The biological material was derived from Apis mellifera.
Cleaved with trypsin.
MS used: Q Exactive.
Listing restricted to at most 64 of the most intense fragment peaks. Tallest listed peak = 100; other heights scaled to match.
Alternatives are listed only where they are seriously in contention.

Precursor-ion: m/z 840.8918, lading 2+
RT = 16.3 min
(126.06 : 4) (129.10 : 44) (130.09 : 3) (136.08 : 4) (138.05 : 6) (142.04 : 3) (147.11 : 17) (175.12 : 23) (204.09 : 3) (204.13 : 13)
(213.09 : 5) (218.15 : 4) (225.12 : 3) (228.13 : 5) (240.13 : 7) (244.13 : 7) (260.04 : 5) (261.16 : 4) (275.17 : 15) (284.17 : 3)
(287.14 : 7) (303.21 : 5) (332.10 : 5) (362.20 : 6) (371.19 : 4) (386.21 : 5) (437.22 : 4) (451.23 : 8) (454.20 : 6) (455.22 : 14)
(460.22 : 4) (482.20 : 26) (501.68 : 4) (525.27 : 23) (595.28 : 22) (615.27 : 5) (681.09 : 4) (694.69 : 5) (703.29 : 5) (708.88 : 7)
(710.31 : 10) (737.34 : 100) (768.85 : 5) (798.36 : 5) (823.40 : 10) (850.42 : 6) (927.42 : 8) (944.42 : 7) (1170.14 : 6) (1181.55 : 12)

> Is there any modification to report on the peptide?
No.

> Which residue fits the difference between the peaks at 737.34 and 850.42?
Between the peaks lies a gap of 113.08, matching leucine or isoleucine (L/I), for which the residue mass is 113.08.

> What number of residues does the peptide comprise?
Residues: 15.

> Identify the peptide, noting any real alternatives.
TDDKNEQIPDYSAGK (prob. 99%)

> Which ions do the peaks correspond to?
129.10 → y1-18
130.09 → y1-17
136.08 → imm Y
147.11 → y1
204.13 → y2
213.09 → PD internal
244.13 → DK internal
275.17 → y3
362.20 → y4
371.19 → EQI internal
525.27 → y5
703.29 → b6
737.34 → y7
850.42 → y8
927.42 → b8-17
944.42 → b8

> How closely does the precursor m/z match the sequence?
Using the theoretical m/z of 840.8892, one obtains an error of +3.1 ppm.

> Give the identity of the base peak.
At m/z 737.34: y7, corresponding to the last 7 residues (PDYSAGK), charge 1+.